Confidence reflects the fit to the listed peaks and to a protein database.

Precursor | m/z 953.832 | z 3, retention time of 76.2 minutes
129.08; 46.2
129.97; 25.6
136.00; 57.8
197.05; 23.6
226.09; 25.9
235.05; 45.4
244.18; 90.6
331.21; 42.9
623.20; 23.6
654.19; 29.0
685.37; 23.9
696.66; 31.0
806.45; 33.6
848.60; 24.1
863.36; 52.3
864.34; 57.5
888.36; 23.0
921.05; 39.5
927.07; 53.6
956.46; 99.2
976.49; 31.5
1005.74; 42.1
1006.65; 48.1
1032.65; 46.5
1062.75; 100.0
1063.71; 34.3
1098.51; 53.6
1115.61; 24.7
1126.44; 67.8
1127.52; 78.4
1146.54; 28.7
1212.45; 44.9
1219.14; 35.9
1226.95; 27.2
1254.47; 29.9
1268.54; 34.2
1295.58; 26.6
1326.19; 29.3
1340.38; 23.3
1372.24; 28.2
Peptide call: VSGVEC(+47.98)LIVANDATVKGGSYYPITVKK, probability 85%
Modifications: trioxidation on C6 | Formula: C126H207N31O42S | Matched intensity: 53% | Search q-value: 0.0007 | Precursor neutral mass: 2858.474 Da
Fragment annotation: y6 = 685.37 | y7 = 848.60 | y9 = 1098.51 | y11 = 1212.45 | y12 = 1340.38 | y15++ = 806.45 | y16++ = 864.34 | y18++ = 956.46 | y20++ = 1062.75 | b3 = 244.18 | b6 = 623.20 | b20++ = 1006.65 | y1-H2O = 129.08 | b3-H2O = 226.09 | b11-H2O = 1115.61 | b22-H2O++ = 1127.52 | y17++ or y26+++ = 921.05 | Y immonium = 136.00

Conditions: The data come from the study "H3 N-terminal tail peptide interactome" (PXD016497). Sample source (organism): Xenopus laevis. Conditions of this sample: material: egg extract; extract: biotinylated H3.3 N-terminal tail peptide pull-down, streptavidin beads. The digest was prepared with trypsin. Acquisition: HCD on Orbitrap Fusion. Low-resolution MS/MS; allow 0.5 m/z on fragment masses.